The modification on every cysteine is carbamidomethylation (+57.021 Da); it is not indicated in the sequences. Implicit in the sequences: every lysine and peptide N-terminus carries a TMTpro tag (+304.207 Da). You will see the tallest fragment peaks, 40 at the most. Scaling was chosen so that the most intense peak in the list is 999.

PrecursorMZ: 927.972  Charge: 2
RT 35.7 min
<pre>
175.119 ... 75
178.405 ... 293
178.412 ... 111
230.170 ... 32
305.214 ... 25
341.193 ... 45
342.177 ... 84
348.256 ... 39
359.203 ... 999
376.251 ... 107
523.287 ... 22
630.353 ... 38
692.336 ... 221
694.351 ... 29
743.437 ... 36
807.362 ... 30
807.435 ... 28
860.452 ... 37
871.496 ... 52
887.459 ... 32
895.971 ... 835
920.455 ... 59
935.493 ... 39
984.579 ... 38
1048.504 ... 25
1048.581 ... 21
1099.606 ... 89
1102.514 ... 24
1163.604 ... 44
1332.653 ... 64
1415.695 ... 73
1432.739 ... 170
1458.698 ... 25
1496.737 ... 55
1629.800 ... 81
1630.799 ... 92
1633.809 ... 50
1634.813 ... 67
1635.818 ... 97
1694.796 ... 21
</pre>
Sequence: AM(+15.99)GNLQIDFADPSR [confident, 99%]
Elemental formula: C73[13C]7H128N20[15N]2O26S; Calculated mass: 1853.9266 Da; Backbone bonds with an ion: 9 of 13; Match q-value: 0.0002; Protein match: Guanine nucleotide-binding protein G(i) subunit alpha-2 (GNAI2, P04899); Position in protein: 87-100; Species: Homo sapiens; Order not shown by the fragments: G3-N4, F9-D11, P12-S13
Marked peaks:
<pre>
175.119 ... 75 y(1)
178.405 ... 293 ?
178.412 ... 111 ?
230.170 ... 32 ?
305.214 ... 25 tag ion
341.193 ... 45 y(3)-H2O
342.177 ... 84 y(3)-NH3
348.256 ... 39 a(1)
359.203 ... 999 y(3)
376.251 ... 107 b(1)
523.287 ... 22 b(2)
630.353 ... 38 b(4)-CH4SO
692.336 ... 221 y(6)
694.351 ... 29 b(4)
743.437 ... 36 b(5)-CH4SO
807.362 ... 30 y(7)
807.435 ... 28 b(5)
860.452 ... 37 ?
871.496 ... 52 b(6)-CH4SO
887.459 ... 32 ?
895.971 ... 835 prec-CH4SO++
920.455 ... 59 y(8)
935.493 ... 39 b(6)
984.579 ... 38 b(7)-CH4SO
1048.504 ... 25 y(9)
1048.581 ... 21 b(7)
1099.606 ... 89 b(8)-CH4SO
1102.514 ... 24 ?
1163.604 ... 44 b(8)
1332.653 ... 64 y(12)
1415.695 ... 73 y(13)-CH4SO
1432.739 ... 170 b(11)-CH4SO
1458.698 ... 25 ?
1496.737 ... 55 b(11)
1629.800 ... 81 ?
1630.799 ... 92 ?
1633.809 ... 50 ?
1634.813 ... 67 ?
1635.818 ... 97 ?
1694.796 ... 21 ?
</pre>

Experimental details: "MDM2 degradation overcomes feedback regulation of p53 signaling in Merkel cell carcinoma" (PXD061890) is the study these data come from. Sample organism: Homo sapiens. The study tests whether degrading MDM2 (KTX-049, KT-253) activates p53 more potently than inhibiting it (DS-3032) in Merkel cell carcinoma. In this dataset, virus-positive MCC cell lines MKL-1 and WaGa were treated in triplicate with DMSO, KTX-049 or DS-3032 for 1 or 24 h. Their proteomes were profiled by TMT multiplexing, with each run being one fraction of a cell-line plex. The digest was prepared with trypsin. Tandem mass spectra were obtained on Orbitrap Fusion Lumos by means of HCD fragmentation.